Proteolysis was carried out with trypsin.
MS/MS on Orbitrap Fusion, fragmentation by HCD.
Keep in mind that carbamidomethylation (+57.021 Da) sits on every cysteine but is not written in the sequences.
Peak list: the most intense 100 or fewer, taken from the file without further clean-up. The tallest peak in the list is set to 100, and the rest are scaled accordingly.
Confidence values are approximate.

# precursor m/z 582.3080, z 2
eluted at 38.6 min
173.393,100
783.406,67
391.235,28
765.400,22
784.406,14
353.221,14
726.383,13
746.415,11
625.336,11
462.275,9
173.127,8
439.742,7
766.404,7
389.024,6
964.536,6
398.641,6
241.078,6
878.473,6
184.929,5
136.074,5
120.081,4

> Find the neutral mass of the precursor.
Mass (neutral) 1162.601 Da, computed as (m/z − 1.00728) × 2.

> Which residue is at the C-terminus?
K, that is, lysine.

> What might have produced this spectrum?
[-17.0265]-QGVIGTYAPFK
Reliability: high, 99%

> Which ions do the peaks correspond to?
120.081 imm(F), 136.074 imm(Y), 391.235 y3, 439.742 y8-H2O++, 462.275 y4, 625.336 y5, 726.383 y6, 765.400 y7-H2O, 766.404 y7-H2O 13C, 783.406 y7, 784.406 y7 13C, 878.473 y8-H2O

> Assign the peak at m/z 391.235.
For m/z 391.235, the assignment is y3: the last 3 residues (PFK), charge 1+.

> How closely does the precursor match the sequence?
Expected m/z 582.3084; deviation -0.7 ppm.

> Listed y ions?
y3, y4, y5, y6 and y7.

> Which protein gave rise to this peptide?
2-oxoisovalerate dehydrogenase subunit alpha (bkdA, A0A0D8FVA3), residues 55 to 65.